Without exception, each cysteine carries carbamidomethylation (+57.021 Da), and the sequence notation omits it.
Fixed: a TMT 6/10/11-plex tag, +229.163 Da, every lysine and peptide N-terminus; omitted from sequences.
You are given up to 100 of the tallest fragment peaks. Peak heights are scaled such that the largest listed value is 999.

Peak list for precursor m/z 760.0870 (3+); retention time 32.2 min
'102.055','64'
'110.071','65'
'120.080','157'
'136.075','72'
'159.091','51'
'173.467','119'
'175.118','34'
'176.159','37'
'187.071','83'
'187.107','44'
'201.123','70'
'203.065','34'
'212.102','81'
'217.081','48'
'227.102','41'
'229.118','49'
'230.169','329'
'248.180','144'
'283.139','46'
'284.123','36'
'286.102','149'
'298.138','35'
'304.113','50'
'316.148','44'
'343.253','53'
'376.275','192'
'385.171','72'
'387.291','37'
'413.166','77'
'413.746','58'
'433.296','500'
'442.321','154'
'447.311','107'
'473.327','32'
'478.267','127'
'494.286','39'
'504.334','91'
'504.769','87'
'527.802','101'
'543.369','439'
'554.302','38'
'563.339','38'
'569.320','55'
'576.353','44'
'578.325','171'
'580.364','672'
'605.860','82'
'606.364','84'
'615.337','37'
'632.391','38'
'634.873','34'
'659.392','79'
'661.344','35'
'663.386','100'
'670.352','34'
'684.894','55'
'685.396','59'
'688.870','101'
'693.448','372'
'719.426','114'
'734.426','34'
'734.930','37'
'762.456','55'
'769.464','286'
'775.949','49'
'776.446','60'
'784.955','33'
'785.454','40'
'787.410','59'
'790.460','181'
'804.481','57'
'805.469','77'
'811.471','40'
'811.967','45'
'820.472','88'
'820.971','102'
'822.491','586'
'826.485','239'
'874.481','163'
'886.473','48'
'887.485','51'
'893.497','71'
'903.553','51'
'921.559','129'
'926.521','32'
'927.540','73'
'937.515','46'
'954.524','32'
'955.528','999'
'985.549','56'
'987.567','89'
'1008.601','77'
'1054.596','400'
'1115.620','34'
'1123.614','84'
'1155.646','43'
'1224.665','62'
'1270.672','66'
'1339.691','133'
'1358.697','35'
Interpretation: none found
Precursor neutral mass: 2277.239 Da

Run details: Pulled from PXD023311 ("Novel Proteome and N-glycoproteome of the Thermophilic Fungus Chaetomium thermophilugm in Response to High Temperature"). The sample under study is from Thermochaetoides thermophila. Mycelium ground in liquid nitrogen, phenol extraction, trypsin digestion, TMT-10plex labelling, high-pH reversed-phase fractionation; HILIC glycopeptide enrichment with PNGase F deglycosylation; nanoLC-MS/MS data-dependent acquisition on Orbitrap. Experimental condition: strain: CGMCC 3.17990; material: mycelium; medium: CCM medium; time: 3 days growth; temperature: 30, 50 and 55 °C mixed in one TMT set; fraction: 11. The digest was prepared with trypsin. Fragment spectra were generated by HCD and measured on Q Exactive Plus.